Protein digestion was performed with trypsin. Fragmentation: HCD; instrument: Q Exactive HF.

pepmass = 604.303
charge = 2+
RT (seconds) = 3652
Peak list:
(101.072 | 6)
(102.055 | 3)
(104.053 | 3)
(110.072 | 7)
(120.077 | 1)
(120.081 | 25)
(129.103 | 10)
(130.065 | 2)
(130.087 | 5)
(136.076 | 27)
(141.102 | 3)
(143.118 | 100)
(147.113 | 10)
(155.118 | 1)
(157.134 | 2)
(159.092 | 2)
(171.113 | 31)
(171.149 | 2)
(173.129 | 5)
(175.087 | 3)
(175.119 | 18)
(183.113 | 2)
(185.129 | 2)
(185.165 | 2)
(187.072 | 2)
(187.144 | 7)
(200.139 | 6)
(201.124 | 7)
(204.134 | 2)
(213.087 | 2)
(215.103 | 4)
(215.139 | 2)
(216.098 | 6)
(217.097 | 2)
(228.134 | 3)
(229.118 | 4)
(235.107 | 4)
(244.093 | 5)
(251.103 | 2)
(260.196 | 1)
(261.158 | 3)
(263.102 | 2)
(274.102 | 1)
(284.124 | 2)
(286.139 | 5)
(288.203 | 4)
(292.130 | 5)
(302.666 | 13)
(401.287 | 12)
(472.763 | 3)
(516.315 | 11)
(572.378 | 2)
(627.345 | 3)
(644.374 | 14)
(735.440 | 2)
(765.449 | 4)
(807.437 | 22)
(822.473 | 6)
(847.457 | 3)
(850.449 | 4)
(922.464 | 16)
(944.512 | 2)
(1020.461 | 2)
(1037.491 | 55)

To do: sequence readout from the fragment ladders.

Neutral mass 1206.591 Da (precursor m/z 604.303, 2+).

For the y series, read from the C-terminus and start from water plus a proton (19.018):
y1 175.119: +156.101 = R
y2 288.203: +113.084 = L/I
y3 401.287: +113.084 = L/I
y4 516.315: +115.028 = D
y5 644.374: +128.059 = Q
y6 807.437: +163.063 = Y
y7 922.464: +115.027 = D
y8 1037.491: +115.027 = D
Taking the last y ion from MH+ leaves 170.11 = maybe A + V, or G + L/I; order not shown

The b ladder begins at 1.007 (a proton) and is read from the N-terminus:
b2 171.113: +170.106 = maybe A + V, or G + L/I; order not shown
b3 286.139: +115.026 = D

So far the sequence reads {170.106}DDYQDLLR, with masses in place of the unread parts. Each L may be isoleucine.

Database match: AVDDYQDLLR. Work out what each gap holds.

AV weighs 170.106, for the gap of 170.106.
The whole peptide comes to 1206.588 Da, against 1206.591 measured.

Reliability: 99%
Fragment annotation:
* 101.072 = immonium Q
* 136.076 = immonium Y
* 143.118 = a2
* 171.113 = b2
* 175.119 = y1
* 201.124 = internal DL-CO
* 215.103 = internal VD
* 216.098 = internal QD-CO
* 229.118 = internal DL
* 244.093 = internal QD
* 286.139 = b3
* 288.203 = y2
* 292.130 = internal YQ
* 401.287 = y3
* 516.315 = y4
* 627.345 = y5-NH3
* 644.374 = y5
* 807.437 = y6
* 922.464 = y7
* 1020.461 = y8-NH3
* 1037.491 = y8